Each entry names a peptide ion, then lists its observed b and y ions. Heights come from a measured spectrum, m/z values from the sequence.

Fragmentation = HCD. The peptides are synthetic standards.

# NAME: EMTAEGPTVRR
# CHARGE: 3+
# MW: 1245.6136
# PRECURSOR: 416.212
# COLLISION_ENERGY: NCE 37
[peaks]
175.119 / 45 y1
261.090 / 2 b2
314.698 / 13 y5^2
331.220 / 2 y2
343.209 / 100 y6^2
407.730 / 37 y7^2
430.288 / 3 y3
443.249 / 47 y8^2
493.773 / 35 y9^2
531.336 / 4 y4
559.293 / 4 y10^2
628.389 / 3 y5
685.410 / 7 y6
814.453 / 3 y7

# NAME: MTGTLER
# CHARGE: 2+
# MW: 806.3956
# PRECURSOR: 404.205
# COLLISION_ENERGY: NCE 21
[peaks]
175.119 / 3 y1
233.095 / 33 b2
259.650 / 1 y4^2
288.161 / 1 y5^2
290.117 / 1 b3
304.162 / 3 y2
338.685 / 4 y6^2
391.165 / 1 b4
417.246 / 6 y3
504.249 / 1 b5
518.293 / 6 y4
575.315 / 100 y5
676.362 / 66 y6

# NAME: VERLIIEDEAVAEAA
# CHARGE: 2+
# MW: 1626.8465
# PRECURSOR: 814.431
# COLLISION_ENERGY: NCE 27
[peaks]
161.092 / 30 y2
290.135 / 13 y3
361.172 / 20 y4
385.219 / 6 b3
427.261 / 5 b7^2
460.240 / 7 y5
498.303 / 13 b4
549.295 / 38 b9^2
584.814 / 100 b10^2
611.388 / 19 b5
634.348 / 53 b11^2
669.867 / 27 b12^2
724.472 / 20 b6
734.388 / 12 b13^2
853.514 / 15 b7
968.541 / 11 b8
1097.584 / 19 b9
1168.621 / 81 b10
1267.689 / 68 b11
1338.726 / 26 b12
1467.769 / 6 b13

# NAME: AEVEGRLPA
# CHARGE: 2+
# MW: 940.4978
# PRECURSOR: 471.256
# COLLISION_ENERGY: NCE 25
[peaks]
187.108 / 24 y2
201.087 / 88 b2
300.155 / 17 b3
300.192 / 2 y3
321.682 / 2 y6^2
371.216 / 48 y7^2
378.206 / 1 b7^2
426.732 / 3 b8^2
429.198 / 4 b4
435.738 / 2 y8^2
456.293 / 2 y4
513.314 / 59 y5
642.357 / 89 y6
741.425 / 100 y7
755.405 / 19 b7
852.457 / 3 b8
870.468 / 2 y8

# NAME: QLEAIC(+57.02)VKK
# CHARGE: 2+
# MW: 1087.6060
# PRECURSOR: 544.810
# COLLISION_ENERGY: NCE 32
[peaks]
147.113 / 34 y1
242.150 / 16 b2
275.208 / 33 y2
324.199 / 2 y5^2
359.718 / 9 y6^2
371.193 / 8 b3
374.276 / 11 y3
442.230 / 2 b4
471.758 / 10 b8^2
480.781 / 5 y8^2
534.307 / 79 y4
555.314 / 2 b5
647.391 / 49 y5
718.428 / 66 y6
847.471 / 100 y7
942.508 / 3 b8
960.555 / 14 y8

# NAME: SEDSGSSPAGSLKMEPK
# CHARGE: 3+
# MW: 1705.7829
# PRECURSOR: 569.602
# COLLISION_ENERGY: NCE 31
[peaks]
147.113 / 18 y1
187.108 / 3 y3^2
217.082 / 100 b2
244.166 / 74 y2
332.109 / 33 b3
373.208 / 7 y3
419.141 / 6 b4
445.244 / 4 y8^2
480.763 / 3 y9^2
504.249 / 9 y4
529.289 / 90 y10^2
572.805 / 41 y11^2
616.321 / 40 y12^2
632.344 / 7 y5
644.832 / 48 y13^2
688.348 / 51 y14^2
745.428 / 3 y6
745.861 / 85 y15^2
810.383 / 5 y16^2
832.460 / 6 y7
889.481 / 18 y8
960.518 / 8 y9
1057.571 / 40 y10
1144.603 / 8 y11

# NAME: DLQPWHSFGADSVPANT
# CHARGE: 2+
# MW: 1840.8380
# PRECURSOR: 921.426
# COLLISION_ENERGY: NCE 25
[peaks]
120.066 / 1 y1
229.118 / 2 b2
234.108 / 12 y2
305.146 / 2 y3
357.177 / 3 b3
402.198 / 100 y4
454.230 / 1 b4
501.267 / 2 y5
588.299 / 1 y6
627.781 / 1 b11^2
640.309 / 1 b5
671.297 / 2 b12^2
703.326 / 1 y7
720.831 / 1 b13^2
743.341 / 1 y14^2
769.357 / 1 b14^2
777.368 / 3 b6
804.876 / 1 b15^2
831.384 / 1 y9
861.897 / 1 b16^2
864.400 / 2 b7
1011.468 / 2 b8
1068.490 / 1 b9
1139.527 / 3 b10
1202.544 / 1 y12
1254.554 / 3 b11
1341.586 / 5 b12
1440.654 / 41 b13
1485.676 / 2 y14
1608.744 / 2 b15